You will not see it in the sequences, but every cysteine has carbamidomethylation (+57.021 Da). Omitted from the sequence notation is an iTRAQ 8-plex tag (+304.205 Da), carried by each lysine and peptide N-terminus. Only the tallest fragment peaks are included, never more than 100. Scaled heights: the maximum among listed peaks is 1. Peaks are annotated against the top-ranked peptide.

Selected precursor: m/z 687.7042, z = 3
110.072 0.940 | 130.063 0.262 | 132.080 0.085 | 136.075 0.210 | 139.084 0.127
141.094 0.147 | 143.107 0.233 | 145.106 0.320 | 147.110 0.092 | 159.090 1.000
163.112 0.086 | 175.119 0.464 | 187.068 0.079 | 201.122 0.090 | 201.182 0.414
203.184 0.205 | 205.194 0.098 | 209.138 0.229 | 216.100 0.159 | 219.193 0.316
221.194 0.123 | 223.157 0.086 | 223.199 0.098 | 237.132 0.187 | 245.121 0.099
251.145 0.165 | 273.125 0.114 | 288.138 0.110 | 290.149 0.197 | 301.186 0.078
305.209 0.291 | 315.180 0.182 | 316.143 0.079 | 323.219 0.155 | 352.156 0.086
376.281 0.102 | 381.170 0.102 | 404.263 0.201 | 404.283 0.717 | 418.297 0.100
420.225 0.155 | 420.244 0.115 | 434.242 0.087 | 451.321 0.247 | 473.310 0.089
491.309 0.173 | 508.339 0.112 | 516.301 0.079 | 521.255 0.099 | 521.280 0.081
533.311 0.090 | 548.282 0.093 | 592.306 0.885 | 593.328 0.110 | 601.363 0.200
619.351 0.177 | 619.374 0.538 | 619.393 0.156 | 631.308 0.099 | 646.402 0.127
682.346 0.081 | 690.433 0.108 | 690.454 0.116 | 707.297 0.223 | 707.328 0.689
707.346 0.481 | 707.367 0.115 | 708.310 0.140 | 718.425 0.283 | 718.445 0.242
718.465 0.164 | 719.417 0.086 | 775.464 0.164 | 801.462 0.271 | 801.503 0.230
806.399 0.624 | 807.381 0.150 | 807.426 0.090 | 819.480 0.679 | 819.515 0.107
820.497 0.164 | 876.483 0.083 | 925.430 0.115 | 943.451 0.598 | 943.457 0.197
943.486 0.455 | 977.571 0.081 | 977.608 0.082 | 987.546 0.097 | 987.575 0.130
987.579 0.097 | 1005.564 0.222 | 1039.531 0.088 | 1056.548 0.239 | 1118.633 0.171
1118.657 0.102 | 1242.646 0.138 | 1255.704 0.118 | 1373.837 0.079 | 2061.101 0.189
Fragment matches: imm(H) 110.072; imm(W) 159.090; y1 175.119; internal VT 201.122; internal SQ 216.100; y2-NH3 245.121; y6-NH3++ 288.138; a1 376.281; b1 404.283; y4 420.225; b2-H2O 473.310; b2 491.309; y6 592.306; b3-H2O 601.363; b8-H2O++ 619.351; b3 619.374; y7 707.328; b4 718.445; b5-H2O 801.462; y8 806.399; b5 819.480; y9-H2O 925.430; y9 943.457; a6 977.571; b6-H2O 987.546; b6 1005.564; y10-NH3 1039.531; y10 1056.548; b7 1118.657; y11 1242.646; b8 1255.704; parent 2061.101
Proposed peptide: VSQVTWLHVDATGTSR
Conf.: very high
Mods: only the fixed ones; Precursor error: -2.4 ppm; Protein match: Ig-like domain-containing protein (NECTIN2, A0ABI7Y602); Position in protein: 70-85; Species: Felis catus; Neutral mass: 2060.091 Da; Stretches of unproven order: A11-T12, G13-S15

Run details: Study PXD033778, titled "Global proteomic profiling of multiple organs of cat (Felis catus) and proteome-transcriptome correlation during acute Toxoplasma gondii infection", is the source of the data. Taxon: Felis catus. Tissue lysed in urea/thiourea, trypsin digestion, 8-plex iTRAQ labelling, SCX into 20 fractions, nanoLC on C18, TripleTOF 5600 data-dependent acquisition. Conditions of this sample: time: 7 days post-infection. Peptides were generated by digestion with trypsin. For these measurements the instrument was TripleTOF 5600.